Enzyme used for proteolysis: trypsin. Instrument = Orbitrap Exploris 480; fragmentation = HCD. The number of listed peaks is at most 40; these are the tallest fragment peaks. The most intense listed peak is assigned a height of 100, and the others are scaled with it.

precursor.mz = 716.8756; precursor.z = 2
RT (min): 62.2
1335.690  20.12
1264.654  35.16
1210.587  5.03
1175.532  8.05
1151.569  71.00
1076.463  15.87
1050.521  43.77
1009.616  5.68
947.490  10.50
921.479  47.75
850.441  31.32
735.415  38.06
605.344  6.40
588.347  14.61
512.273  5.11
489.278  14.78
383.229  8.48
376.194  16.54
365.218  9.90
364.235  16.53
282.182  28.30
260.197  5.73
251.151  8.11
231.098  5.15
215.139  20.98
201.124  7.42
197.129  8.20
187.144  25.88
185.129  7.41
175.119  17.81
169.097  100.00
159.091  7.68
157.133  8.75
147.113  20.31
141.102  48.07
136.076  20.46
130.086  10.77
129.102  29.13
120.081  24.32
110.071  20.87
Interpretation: PALTEADFVISGGR
How sure: 0.99
Elemental formula: C63H101N17O21
Bonds covered: 11 of 13
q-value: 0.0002
Peak identities: 120.081 immonium F, 141.102 a2, 157.133 internal AL-CO, 169.097 b2, 175.119 y1, 185.129 internal AL, 187.144 internal LT-CO, 197.129 internal LT-H2O, 201.124 internal IS, 215.139 internal LT, 231.098 internal TE, 282.182 b3, 365.218 b4-H2O, 376.194 y4, 383.229 b4, 489.278 y5, 512.273 b5, 588.347 y6, 735.415 y7, 850.441 y8, 921.479 y9, 1050.521 y10, 1151.569 y11, 1264.654 y12, 1335.690 y13